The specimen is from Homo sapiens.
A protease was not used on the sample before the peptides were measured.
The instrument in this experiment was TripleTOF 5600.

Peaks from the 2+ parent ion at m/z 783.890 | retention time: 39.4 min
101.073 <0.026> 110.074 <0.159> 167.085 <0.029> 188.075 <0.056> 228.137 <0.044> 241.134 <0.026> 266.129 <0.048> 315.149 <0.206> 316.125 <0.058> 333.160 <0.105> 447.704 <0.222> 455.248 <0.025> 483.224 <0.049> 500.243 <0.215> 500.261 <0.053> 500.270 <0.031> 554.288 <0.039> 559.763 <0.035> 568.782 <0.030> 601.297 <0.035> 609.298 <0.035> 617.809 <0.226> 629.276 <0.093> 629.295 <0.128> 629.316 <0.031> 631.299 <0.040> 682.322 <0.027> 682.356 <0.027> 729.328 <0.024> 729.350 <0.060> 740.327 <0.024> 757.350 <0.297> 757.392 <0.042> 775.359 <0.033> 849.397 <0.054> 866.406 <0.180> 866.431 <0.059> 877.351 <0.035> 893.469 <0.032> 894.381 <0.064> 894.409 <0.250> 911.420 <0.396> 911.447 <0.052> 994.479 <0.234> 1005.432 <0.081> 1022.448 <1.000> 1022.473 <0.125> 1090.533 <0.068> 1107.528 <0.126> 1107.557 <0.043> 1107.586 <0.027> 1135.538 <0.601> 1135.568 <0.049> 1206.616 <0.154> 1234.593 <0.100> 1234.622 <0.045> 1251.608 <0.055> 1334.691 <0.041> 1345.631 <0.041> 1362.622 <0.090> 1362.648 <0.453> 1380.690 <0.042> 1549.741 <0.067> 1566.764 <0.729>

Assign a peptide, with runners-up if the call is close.
REVDEQHQLVQW
Est. probability: 99%

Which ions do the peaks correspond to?
ion	m/z
precursor	1566.764
b9	1135.538
b6	757.350
b7	894.409
a8	994.479
b10++	617.809
b7++	447.704
b4	500.243
y2-H2O	315.149
Imm-H	110.074
b5	629.295
b8	1022.473
y2	333.160
b8-NH3	1005.432
a6	729.350
y2-NH3	316.125
b4-NH3	483.224
b10	1234.622
a9	1107.557
b11-NH3	1345.631
b10-NH3++	609.298
a5	601.297
b9-NH3++	559.763
precursor-NH3++	775.359
b6-NH3	740.327